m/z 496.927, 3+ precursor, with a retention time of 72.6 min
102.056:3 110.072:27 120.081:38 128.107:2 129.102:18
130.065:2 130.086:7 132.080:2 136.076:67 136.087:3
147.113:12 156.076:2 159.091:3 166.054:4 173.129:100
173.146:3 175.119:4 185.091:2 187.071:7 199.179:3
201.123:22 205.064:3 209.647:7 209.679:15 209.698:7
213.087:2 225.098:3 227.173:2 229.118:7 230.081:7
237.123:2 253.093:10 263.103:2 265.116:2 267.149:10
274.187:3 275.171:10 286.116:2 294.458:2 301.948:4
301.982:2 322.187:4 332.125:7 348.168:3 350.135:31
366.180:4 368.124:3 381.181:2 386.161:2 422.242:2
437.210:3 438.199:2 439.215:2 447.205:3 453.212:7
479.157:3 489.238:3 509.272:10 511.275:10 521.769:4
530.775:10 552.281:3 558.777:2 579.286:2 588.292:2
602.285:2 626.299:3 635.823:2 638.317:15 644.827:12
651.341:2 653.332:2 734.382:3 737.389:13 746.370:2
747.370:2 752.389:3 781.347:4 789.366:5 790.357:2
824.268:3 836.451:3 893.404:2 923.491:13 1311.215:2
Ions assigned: Imm-E 102.056; Imm-H 110.072; Imm-F 120.081; y1-H2O 129.102; y1-NH3 130.086; y1 147.113; a2 173.129; b2 201.123; internal-HS 225.098; internal-ID 229.118; internal-DH 253.093; y3 275.171; internal-IDH 366.180; y4 422.242; internal-IDHS 453.212; y5 509.272; y10-H2O++ 521.769; y10++ 530.775; y11-H2O++ 579.286; y11++ 588.292; y12-H2O++ 635.823; y6 638.317; y12++ 644.827; b6 653.332; b7-H2O 734.382; y7 737.389; b7 752.389; y8 836.451; y9 923.491
Call: SLIDHSVVESFGAK, 99%
Chemical formula: C66H105N17O22
Calculated mass: 1487.7620 Da
Intensity explained: 56%
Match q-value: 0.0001
Residues whose order the peaks leave open: S1-L2, G12-A13

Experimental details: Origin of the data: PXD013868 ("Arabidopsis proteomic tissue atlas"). This sample is of Arabidopsis thaliana origin. Tissues homogenized, trypsin digested; full proteome fractionated by hydrophilic strong anion exchange (24 fractions), phosphopeptides IMAC-enriched and basic RP fractionated; native SEC (Superose 6, 80 fractions); DDA on Q Exactive HF. Recorded for this sample: strain: Columbia-0; genotype: wild type. The proteins underwent trypsin digestion. Spectra from Q Exactive HF, fragmentation method HCD.